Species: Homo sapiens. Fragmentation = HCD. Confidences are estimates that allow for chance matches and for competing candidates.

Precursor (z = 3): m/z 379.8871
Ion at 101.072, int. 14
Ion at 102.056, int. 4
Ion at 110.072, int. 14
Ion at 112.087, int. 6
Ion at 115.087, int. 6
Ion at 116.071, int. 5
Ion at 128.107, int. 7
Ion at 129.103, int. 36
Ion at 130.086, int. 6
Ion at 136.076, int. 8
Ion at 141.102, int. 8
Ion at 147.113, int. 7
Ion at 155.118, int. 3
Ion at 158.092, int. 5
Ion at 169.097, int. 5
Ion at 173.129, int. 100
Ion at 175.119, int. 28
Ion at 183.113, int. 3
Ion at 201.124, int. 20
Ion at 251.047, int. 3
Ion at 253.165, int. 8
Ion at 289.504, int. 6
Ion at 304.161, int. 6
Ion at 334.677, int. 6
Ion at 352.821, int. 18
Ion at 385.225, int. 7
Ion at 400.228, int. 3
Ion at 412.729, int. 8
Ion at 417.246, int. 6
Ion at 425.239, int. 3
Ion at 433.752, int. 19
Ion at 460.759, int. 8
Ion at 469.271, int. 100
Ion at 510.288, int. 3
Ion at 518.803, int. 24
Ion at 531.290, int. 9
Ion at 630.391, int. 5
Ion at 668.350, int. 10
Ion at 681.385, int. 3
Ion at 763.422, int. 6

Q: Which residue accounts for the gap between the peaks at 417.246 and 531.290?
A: The gap is 114.044, which matches asparagine (N), residue mass 114.043.

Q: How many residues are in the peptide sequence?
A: A total of 9 residues.

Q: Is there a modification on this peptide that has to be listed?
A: No.

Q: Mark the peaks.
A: 175.119 y1; 304.161 y2; 417.246 y3; 531.290 y4; 668.350 y5; 334.677 y5++; 412.729 y6++; 469.271 y7++; 518.803 y8++; 201.124 b2; 158.092 y1-NH3; 460.759 y7-NH3++; 510.288 y8-NH3++; 183.113 b2-H2O; 173.129 a2; 102.056 immonium E; 110.072 immonium H; 112.087 immonium R-NH3

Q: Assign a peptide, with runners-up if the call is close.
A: TVLRHNIER
Conf.: very strong